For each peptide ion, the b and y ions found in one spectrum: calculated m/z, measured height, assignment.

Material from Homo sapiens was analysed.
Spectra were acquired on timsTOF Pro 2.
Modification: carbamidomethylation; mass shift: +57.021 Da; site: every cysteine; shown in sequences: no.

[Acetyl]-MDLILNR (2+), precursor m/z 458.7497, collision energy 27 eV
743.44[64%] y6
628.41[82%] y5
515.33[73%] y4
515.25[61%] b4
402.25[100%] y3
402.17[53%] b3
289.16[75%] y2
289.09[70%] b2

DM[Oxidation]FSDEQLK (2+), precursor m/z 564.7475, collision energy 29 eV
982.38[100%] b8
741.24[68%] b6
612.20[67%] b5
517.30[41%] y4
497.17[38%] b4
388.26[62%] y3

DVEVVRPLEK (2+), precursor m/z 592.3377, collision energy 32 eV
1068.64[1%] y9
1037.56[25%] b9
969.57[100%] y8
908.52[12%] b8
840.53[70%] y7
795.44[2%] b7
741.46[91%] y6
698.38[27%] b6
642.39[38%] y5
542.28[5%] b5
486.29[34%] y4
443.21[18%] b4
389.24[4%] y3
344.15[41%] b3
276.16[11%] y2
215.10[8%] b2

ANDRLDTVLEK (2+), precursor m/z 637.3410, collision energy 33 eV
1127.57[58%] b10
998.53[47%] b9
885.44[70%] b8
817.47[13%] y7
786.37[6%] b7
685.33[100%] b6
589.36[27%] y5
488.31[22%] y4
389.24[97%] y3
276.16[46%] y2

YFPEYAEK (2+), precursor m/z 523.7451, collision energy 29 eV
883.42[10%] y7
771.33[9%] b6
736.35[100%] y6
639.30[3%] y5
510.26[27%] y4
347.19[14%] y3
311.14[13%] b2

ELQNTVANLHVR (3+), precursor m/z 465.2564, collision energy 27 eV
1023.57[12%] y9
909.53[12%] y8
808.48[18%] y7
756.39[10%] b7
709.41[100%] y6
685.35[3%] b6
638.37[34%] y5
586.28[5%] b5
576.32[26%] y10^2
560.79[14%] b10^2
524.33[18%] y4
512.29[28%] y9^2
455.27[15%] y8^2
411.25[26%] y3
404.74[18%] y7^2
355.21[23%] y6^2
319.69[15%] y5^2
274.19[34%] y2
262.67[15%] y4^2